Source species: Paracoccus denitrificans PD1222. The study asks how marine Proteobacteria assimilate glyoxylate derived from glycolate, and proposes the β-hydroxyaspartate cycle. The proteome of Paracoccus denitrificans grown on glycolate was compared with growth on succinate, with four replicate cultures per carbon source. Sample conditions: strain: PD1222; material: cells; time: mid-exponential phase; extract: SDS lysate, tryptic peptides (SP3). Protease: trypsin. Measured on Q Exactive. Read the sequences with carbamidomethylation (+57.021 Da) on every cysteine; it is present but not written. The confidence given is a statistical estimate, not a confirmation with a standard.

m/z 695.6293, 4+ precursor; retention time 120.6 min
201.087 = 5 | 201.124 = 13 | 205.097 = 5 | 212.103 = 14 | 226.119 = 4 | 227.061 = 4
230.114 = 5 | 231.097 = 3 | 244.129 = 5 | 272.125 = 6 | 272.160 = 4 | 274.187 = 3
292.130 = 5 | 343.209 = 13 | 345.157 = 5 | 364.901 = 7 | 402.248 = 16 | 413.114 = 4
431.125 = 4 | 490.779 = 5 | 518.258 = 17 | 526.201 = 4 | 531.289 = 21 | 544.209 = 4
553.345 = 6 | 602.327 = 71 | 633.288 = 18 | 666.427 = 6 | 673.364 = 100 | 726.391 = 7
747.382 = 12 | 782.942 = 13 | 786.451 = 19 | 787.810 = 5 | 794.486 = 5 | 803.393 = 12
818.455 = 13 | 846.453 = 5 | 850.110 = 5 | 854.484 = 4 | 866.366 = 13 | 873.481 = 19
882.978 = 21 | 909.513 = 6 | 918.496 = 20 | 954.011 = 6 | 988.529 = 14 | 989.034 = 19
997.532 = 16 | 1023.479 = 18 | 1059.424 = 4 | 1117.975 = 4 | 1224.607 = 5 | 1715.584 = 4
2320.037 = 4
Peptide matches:
1. SVRPLLQDAEDKVLAEAASIAAEQVR - 99%
Elemental formula: C119H203N35O41 | Monoisotopic mass: 2778.4876 Da | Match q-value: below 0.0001 | Protein: ParB-like partition protein (Pden_5036, A1BC52) | Location: 219-244 | Neutral mass: 2778.488 Da
Fragment assignments:
internal AE 201.087
internal SI 201.124
internal AAS-H2O 212.103
internal AAS 230.114
internal DK 244.129
internal AEA 272.125
internal ASI 272.160
y2 274.187
b3 343.209
y3 402.248
b9++ 490.779
y4 531.289
b5 553.345
y5 602.327
b6 666.427
y6 673.364
b13++ 726.391
b14++ 782.942
y7 786.451
b7 794.486
b15++ 818.455
y8 873.481
b16++ 882.978
b8 909.513
b17++ 918.496
b18++ 954.011
b19-H2O++ 988.529
b19-H2O++ isotope 989.034
b19++ 997.532
b11 1224.607